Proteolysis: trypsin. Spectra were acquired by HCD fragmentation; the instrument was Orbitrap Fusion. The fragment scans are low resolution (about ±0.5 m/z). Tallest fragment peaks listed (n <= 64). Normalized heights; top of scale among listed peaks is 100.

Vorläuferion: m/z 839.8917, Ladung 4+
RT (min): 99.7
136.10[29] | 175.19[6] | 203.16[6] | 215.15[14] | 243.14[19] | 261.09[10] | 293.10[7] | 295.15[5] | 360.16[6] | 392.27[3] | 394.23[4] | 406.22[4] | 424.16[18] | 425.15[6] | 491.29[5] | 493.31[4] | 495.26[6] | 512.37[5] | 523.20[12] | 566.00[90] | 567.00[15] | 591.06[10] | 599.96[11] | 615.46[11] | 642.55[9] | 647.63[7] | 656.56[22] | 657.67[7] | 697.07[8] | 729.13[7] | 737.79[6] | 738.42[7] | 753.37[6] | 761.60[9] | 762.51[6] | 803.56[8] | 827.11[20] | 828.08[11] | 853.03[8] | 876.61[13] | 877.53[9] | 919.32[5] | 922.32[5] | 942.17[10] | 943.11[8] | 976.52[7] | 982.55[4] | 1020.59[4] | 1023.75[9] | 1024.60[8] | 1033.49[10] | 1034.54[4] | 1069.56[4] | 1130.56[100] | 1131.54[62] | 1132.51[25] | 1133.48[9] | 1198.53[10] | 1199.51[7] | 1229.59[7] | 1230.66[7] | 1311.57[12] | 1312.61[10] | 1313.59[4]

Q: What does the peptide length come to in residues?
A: 28 residues long.

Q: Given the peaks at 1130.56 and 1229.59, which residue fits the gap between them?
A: gap=99.03; residue=valine (V); residue mass=99.07

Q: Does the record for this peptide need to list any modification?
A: No modifications to list.

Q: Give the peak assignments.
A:
175.19: y1
512.37: y4
919.32: y7
976.52: y8
1033.49: y9
1130.56: y10
566.00: y10²⁺
1229.59: y11
615.46: y11²⁺
697.07: y12²⁺
761.60: y13²⁺
827.11: y14²⁺
876.61: y15²⁺
942.17: y16²⁺
243.14: b2
406.22: b3
493.31: b4
1198.53: b10
599.96: b10²⁺
1311.57: b11
656.56: b11²⁺
737.79: b12²⁺
803.56: b13²⁺
853.03: b14²⁺
495.26: y4-NH3
215.15: a2
1023.75: y17²⁺ or b26³⁺
136.10: imm(Y)
1034.54: y9 isotope
1131.54: y10 isotope
1199.51: b10 isotope
1312.61: b11 isotope

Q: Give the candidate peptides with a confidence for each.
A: LEYSFKDNSNLYMVMEYVPGGEMFSHLR 99%

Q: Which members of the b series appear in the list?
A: b2, b3, b4, b10, b11, b12, b13 and b14.